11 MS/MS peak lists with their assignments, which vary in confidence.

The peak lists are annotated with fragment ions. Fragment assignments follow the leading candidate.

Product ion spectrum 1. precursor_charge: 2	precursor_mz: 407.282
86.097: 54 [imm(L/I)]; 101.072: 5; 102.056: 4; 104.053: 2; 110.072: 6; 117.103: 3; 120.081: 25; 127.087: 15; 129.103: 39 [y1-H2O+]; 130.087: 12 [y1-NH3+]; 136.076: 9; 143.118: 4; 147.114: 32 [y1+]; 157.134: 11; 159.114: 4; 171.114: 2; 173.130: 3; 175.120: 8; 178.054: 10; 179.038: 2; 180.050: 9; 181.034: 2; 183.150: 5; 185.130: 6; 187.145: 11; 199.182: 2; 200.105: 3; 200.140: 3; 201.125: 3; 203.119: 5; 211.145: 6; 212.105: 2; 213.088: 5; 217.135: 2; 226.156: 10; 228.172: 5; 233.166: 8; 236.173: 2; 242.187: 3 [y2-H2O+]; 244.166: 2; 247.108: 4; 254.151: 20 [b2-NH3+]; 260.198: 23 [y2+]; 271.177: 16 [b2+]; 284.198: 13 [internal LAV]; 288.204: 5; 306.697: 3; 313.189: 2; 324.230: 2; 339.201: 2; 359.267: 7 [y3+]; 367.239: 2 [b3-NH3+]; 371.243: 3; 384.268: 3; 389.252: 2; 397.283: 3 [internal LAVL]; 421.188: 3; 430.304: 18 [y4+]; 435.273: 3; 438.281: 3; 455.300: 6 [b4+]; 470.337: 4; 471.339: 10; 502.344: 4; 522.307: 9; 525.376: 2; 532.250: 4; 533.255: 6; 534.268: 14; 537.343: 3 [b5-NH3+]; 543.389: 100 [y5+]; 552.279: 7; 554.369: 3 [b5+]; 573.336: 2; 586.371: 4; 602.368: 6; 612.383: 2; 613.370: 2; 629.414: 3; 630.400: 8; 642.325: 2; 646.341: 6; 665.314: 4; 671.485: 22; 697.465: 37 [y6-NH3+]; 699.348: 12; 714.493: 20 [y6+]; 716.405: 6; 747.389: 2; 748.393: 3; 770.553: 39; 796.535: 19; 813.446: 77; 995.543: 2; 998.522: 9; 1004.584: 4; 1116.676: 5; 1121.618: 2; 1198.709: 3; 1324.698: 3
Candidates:
- VK(carb)LAVLK: more likely than not, 70%
- (carb)-VKLAVLK: less likely, 20%
The fragments leave the site open.
Neutral mass: 812.549 Da

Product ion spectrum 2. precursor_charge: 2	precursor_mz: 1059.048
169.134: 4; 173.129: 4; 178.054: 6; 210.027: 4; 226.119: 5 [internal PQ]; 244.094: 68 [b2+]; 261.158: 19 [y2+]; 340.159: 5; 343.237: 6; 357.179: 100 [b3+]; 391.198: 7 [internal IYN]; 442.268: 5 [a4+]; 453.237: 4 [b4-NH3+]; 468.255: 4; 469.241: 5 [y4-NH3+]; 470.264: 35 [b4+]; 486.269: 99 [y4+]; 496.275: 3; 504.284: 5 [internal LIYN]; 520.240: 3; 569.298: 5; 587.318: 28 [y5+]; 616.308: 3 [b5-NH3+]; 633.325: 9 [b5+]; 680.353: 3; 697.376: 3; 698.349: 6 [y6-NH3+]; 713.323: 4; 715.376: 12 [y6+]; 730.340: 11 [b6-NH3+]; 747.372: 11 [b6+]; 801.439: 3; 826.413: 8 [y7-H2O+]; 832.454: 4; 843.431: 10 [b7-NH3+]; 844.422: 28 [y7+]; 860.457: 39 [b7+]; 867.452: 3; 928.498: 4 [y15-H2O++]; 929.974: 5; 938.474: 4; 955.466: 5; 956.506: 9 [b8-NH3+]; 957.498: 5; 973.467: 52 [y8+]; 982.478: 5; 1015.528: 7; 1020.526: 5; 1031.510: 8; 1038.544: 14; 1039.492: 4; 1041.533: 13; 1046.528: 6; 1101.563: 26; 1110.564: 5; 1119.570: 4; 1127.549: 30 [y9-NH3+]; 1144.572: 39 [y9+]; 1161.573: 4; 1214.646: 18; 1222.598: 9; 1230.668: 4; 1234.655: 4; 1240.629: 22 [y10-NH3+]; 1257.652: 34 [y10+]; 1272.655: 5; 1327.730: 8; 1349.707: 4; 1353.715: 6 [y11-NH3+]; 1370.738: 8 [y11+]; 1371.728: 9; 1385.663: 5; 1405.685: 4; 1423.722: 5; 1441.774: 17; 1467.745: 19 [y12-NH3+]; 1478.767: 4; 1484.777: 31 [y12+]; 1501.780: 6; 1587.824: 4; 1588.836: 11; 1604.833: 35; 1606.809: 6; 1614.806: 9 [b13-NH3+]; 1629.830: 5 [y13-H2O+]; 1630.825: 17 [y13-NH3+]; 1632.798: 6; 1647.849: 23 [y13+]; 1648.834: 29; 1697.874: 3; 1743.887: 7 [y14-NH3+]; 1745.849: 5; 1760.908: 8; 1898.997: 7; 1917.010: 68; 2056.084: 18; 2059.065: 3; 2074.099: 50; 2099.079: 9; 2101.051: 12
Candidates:
- DQLIYNLLK(carb)EEQTPQNK: highly likely, 90%
Theoretical neutral mass: 2116.0800 Da | Share of listed intensity explained: 60% | Neutral mass: 2116.081 Da

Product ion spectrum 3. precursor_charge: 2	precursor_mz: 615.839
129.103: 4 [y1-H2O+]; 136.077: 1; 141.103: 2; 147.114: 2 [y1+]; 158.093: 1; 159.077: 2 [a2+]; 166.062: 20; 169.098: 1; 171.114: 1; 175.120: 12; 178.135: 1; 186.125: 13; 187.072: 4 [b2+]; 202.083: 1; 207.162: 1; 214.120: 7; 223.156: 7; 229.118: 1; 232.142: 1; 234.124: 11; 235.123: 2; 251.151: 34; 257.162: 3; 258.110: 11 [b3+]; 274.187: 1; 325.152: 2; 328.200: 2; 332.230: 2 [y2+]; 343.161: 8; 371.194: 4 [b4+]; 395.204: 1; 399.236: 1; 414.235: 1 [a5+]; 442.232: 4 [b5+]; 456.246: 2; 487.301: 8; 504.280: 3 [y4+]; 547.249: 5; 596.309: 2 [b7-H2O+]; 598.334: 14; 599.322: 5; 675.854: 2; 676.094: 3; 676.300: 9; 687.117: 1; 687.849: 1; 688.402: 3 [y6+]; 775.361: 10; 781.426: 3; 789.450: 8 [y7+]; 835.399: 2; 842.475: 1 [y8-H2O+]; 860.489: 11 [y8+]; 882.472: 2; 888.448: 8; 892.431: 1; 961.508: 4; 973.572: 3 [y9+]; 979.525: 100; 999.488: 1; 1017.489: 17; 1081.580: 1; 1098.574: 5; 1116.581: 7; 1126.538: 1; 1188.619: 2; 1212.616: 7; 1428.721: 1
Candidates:
- DAALATALGDK(cam)K: about even, 40%
Neutral mass: 1229.663 Da

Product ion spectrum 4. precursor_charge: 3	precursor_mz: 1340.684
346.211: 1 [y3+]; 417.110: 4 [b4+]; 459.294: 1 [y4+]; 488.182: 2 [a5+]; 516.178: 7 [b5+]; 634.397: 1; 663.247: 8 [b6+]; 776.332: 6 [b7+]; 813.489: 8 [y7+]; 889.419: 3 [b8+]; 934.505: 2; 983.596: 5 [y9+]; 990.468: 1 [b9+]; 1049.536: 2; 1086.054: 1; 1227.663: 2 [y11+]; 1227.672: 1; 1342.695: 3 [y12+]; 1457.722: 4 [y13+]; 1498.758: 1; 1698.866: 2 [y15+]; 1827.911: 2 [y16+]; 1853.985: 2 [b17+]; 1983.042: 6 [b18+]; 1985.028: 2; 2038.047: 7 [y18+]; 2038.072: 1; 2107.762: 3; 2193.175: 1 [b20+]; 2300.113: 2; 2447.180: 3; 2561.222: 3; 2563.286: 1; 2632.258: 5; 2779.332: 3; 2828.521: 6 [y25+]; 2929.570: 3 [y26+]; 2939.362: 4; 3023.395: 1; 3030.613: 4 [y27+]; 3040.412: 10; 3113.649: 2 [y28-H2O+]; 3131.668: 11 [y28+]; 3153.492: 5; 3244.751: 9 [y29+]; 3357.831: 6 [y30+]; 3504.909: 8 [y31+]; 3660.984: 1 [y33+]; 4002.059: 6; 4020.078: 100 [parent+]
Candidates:
- C(pyrocam)SEGVFLLTTTPRPVIVEPLEQLDDEDGLPEKLAQK: more likely than not, 70%
Neutral mass: 4019.030 Da

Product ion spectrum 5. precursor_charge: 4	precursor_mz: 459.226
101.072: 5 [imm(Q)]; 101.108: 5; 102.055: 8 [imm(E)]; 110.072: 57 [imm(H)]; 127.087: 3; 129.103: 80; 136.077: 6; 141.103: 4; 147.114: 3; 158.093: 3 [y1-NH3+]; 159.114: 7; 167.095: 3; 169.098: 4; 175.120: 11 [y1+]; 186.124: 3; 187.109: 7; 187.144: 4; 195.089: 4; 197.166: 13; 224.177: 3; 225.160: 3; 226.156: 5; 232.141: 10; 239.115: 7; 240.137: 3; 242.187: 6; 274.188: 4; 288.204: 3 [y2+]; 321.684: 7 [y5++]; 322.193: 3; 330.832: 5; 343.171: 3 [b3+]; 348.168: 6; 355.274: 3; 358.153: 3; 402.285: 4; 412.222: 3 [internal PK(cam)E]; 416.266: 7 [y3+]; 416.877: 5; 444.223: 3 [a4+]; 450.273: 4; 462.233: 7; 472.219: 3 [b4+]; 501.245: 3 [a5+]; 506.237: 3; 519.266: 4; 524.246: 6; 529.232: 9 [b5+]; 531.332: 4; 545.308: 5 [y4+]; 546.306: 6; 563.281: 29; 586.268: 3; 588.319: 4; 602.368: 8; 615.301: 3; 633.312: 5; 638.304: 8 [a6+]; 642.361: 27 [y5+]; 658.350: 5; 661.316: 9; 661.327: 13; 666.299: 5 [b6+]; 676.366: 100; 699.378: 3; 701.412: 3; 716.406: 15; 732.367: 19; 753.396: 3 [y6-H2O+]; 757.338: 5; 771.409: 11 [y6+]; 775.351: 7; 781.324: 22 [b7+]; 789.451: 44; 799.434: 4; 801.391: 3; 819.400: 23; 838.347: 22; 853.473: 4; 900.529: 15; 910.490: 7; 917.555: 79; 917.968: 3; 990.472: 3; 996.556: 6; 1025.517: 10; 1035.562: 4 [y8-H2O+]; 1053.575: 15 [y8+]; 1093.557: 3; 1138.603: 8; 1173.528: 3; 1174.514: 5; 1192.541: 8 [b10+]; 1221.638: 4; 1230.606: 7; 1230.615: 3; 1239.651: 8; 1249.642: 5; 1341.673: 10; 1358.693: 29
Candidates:
- RGEEGHDPK(cam)EPEQLR: more likely than not, 70%
Neutral mass: 1832.875 Da

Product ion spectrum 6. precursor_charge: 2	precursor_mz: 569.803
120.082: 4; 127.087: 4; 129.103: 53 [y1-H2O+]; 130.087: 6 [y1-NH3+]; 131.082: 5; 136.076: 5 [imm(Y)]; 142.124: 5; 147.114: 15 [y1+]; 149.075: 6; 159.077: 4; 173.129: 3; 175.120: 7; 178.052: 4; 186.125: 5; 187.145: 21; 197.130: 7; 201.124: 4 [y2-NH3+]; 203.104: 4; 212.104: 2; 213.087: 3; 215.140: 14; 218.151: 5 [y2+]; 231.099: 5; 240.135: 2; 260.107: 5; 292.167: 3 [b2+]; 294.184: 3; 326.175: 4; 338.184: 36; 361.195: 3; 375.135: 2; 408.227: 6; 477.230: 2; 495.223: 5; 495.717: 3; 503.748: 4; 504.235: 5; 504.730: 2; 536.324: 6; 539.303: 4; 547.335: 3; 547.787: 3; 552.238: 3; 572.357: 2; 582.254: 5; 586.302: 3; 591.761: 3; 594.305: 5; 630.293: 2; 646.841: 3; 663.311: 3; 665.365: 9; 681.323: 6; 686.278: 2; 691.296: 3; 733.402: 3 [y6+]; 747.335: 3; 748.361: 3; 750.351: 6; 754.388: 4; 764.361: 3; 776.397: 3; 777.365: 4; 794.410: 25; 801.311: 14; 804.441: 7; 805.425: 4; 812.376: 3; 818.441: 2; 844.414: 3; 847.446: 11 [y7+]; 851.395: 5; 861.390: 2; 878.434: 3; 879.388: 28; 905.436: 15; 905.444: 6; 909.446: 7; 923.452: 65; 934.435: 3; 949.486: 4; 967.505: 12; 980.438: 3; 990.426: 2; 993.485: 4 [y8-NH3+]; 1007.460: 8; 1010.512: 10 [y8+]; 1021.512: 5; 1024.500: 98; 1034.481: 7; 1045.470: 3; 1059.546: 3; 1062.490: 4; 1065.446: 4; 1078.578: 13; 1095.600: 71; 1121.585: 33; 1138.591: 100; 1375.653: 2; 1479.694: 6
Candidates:
- KYNWSAK(carb)AK: about even, 40%
Neutral mass: 1137.591 Da

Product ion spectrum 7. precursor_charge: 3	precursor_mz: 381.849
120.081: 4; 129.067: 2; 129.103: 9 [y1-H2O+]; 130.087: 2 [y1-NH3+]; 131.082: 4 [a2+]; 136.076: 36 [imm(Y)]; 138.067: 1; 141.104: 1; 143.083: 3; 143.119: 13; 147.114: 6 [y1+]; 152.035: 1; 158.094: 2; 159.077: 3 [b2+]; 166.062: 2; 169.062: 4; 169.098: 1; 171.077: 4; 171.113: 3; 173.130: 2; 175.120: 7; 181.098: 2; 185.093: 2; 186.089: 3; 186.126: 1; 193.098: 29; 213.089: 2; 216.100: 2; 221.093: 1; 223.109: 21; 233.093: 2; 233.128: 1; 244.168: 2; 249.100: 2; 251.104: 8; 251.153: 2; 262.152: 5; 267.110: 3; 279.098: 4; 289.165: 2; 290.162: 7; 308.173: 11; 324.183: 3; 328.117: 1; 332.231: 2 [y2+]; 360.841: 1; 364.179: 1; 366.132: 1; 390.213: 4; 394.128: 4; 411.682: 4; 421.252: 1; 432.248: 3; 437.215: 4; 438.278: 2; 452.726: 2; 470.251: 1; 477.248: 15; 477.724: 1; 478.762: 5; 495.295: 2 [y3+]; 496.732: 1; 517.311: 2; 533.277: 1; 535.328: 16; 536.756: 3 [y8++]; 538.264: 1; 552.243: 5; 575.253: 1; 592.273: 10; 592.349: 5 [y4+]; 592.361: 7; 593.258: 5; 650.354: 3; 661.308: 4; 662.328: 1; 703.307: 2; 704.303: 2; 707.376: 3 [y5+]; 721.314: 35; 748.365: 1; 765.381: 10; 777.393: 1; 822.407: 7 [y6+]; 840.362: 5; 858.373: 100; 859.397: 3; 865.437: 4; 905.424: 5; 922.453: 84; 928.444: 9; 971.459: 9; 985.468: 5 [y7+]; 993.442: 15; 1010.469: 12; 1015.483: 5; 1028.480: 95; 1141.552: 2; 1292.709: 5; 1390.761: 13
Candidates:
- ASYDDPYK(cam)K: less likely, 20%
- (cam)-ASYDDPYKK: less likely, 5%
- ASYDD(cam)PYKK: less likely, 5%
The fragments leave the site open.
Neutral mass: 1142.525 Da

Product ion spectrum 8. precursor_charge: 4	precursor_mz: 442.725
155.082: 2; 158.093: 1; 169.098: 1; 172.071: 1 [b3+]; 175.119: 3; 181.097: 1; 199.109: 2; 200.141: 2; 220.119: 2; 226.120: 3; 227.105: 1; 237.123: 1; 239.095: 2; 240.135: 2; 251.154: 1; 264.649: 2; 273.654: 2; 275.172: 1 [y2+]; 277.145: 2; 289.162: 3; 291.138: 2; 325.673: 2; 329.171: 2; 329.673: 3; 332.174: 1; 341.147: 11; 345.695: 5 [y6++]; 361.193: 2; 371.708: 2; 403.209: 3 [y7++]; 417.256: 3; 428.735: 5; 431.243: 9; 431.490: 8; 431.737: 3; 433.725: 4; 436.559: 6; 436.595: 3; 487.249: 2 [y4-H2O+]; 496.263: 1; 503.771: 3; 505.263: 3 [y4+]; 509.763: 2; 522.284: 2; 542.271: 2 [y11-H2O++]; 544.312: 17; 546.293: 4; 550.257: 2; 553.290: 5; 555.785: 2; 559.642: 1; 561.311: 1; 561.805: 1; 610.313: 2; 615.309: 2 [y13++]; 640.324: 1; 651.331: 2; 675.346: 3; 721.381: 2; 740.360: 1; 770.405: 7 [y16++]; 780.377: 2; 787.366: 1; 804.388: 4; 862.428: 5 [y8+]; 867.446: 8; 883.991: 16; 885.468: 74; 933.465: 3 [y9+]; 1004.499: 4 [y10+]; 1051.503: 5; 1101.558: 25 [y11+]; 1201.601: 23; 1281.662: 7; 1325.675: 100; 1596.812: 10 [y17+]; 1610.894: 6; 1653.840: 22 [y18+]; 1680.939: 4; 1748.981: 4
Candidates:
- GGGGGRPGAPAAGDGKTEQK: almost certain, 99%
Theoretical neutral mass: 1766.8660 Da | Share of listed intensity explained: 19% | Neutral mass: 1766.871 Da

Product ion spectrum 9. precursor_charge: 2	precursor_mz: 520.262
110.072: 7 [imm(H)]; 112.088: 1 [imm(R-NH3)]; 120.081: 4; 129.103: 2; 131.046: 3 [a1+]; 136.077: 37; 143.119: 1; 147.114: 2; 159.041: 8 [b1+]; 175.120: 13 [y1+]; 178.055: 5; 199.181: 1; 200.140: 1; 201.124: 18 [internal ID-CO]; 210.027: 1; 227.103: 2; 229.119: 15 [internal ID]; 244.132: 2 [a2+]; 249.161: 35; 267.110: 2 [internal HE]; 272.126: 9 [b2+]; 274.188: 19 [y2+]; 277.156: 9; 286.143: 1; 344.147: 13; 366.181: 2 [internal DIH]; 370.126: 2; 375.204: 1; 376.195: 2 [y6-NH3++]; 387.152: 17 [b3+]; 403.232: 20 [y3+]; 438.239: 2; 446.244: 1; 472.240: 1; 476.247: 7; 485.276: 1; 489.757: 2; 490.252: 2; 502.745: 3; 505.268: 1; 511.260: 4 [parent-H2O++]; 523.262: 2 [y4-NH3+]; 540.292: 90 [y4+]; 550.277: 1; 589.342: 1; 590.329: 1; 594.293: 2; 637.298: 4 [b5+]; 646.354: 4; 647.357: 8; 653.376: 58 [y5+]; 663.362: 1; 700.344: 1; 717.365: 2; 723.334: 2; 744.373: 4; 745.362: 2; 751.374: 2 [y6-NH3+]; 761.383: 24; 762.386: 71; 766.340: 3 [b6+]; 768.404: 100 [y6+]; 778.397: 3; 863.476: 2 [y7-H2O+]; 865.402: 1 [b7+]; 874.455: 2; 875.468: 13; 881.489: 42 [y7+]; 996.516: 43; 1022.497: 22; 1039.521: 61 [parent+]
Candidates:
- (carb)-DIDIHEVR: highly likely, 85%
Theoretical neutral mass: 1038.5094 Da | Share of listed intensity explained: 60% | Neutral mass: 1038.509 Da

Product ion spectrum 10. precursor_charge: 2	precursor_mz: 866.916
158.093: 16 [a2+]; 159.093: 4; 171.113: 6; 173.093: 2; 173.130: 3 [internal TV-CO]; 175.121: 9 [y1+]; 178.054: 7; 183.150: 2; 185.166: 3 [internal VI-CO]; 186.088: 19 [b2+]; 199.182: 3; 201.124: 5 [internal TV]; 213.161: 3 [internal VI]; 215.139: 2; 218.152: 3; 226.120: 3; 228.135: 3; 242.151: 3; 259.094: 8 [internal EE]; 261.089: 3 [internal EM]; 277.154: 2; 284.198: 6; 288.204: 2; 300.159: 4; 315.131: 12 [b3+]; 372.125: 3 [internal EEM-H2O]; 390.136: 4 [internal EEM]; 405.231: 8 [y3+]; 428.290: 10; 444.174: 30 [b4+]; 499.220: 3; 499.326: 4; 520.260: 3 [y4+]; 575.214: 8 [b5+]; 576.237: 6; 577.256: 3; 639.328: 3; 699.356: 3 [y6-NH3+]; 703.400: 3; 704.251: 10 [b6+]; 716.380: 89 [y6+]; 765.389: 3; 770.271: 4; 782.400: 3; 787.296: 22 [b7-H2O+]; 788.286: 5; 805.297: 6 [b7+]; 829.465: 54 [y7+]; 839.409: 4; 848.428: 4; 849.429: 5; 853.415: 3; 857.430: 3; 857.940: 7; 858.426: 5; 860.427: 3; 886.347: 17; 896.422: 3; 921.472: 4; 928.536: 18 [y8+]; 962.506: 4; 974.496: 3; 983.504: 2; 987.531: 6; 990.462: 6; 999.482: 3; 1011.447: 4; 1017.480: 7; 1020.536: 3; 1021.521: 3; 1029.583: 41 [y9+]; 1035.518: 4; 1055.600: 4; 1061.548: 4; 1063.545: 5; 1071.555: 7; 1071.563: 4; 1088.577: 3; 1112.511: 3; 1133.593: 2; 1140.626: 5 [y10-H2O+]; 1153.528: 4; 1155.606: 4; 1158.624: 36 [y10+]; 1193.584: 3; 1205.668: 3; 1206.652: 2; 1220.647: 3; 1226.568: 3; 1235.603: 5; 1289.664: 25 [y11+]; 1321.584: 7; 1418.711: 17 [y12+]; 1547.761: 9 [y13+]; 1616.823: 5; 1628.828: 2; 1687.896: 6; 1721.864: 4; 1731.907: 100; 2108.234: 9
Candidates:
- (cam)-GAEEMETVIPVDVMR: more likely than not, 75%
Neutral mass: 1731.817 Da

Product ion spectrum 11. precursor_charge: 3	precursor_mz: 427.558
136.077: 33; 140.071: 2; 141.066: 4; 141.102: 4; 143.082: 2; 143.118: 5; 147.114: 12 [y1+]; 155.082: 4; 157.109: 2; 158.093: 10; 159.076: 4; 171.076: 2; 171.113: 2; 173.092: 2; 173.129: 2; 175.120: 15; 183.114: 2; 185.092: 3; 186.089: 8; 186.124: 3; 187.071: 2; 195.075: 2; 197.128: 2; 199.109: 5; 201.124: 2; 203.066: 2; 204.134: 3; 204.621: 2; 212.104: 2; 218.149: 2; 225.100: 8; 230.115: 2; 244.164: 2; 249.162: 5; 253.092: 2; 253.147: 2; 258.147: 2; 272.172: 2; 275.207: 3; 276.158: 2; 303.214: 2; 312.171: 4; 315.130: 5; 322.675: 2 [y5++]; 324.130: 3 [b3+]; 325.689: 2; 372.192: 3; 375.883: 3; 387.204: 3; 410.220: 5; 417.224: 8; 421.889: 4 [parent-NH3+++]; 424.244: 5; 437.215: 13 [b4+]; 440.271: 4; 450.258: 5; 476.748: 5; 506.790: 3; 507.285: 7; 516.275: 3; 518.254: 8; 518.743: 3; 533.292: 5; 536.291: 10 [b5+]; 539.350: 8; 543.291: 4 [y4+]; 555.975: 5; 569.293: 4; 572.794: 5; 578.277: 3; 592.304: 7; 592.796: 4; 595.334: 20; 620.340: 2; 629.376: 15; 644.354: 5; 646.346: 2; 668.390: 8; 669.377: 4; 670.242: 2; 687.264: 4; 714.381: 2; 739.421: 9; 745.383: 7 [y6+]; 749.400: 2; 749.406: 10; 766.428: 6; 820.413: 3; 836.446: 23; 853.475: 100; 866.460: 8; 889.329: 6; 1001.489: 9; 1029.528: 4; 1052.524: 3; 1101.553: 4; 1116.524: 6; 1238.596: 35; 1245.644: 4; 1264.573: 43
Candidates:
- HADIVTTTTH(cam)K: less likely, 35%
Neutral mass: 1279.652 Da

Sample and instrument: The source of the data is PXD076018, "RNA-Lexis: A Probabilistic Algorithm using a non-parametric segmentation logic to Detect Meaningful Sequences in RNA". The sample was sourced from Homo sapiens. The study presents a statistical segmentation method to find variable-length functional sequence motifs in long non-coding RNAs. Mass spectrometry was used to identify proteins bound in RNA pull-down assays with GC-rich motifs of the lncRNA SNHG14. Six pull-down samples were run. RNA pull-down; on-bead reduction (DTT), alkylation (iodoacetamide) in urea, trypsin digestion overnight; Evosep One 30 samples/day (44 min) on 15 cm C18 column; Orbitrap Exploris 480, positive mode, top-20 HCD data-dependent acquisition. Protein digestion was performed with trypsin. Data acquired on Orbitrap Exploris 480. Charge deconvolution was applied to those fragments whose charge was readable.